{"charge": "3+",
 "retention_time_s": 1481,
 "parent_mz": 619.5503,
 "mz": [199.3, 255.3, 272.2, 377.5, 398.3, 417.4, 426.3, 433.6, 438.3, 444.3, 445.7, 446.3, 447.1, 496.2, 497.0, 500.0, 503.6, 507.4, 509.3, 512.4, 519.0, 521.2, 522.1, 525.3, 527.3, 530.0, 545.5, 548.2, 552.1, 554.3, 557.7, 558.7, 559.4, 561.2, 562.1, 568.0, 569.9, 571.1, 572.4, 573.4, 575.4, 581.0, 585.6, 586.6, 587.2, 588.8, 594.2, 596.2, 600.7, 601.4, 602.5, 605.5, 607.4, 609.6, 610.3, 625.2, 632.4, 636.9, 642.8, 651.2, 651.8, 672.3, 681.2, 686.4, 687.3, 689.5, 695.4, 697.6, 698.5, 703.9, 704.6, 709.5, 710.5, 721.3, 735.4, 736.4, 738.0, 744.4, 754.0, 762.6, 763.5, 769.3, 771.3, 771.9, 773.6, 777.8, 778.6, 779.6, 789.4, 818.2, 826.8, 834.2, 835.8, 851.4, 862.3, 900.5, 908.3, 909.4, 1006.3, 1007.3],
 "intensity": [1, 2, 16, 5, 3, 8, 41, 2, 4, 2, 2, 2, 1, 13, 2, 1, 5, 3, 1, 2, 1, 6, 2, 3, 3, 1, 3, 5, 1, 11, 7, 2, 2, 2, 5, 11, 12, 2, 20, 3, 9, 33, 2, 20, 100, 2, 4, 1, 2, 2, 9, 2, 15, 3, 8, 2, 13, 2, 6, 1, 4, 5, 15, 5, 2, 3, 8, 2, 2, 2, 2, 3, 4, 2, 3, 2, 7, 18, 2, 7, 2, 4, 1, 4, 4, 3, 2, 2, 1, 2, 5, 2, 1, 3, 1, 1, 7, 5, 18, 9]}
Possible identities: {"GEEQEHS(ph)EPEEGS(ph)PR": "99%"}
Mods: phosphorylation on S7 and phosphorylation on S13; Molecular formula: C67H103N21O37P2; Share of listed intensity explained: 45%; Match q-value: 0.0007; Protein match: G patch domain-containing protein 8 (Gpatch8, A2A6A1); Taxon: Mus musculus
Matched peaks:
- 272.2: y2
- 398.3: y4-H3PO4
- 426.3: y7++
- 444.3: b4
- 496.2: y4
- 497.0: y4 isotope
- 527.3: y5-H3PO4
- 568.0: b10-H3PO4++ or y14-H3PO4+++
- 587.2: precursor-H3PO4+++
- 632.4: b11-H3PO4++
- 642.8: y10++
- 681.2: b11++
- 744.4: b13-H3PO4++
- 908.3: b8-H3PO4
- 909.4: b8-H3PO4 isotope
- 1006.3: b8
- 1007.3: b8 isotope

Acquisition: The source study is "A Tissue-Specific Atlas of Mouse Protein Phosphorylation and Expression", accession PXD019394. The sample comes from Mus musculus. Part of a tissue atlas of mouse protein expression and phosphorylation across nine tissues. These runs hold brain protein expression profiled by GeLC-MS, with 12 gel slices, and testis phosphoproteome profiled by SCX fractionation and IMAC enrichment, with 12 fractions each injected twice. Experimental condition: run type: fraction series; material: testis; extract: phosphopeptides, SCX-IMAC enrichment; fraction: 6. Peptides were produced with trypsin as the protease. How were the spectra acquired? On LTQ Orbitrap, using CID. Fragment tolerance: 0.5 m/z.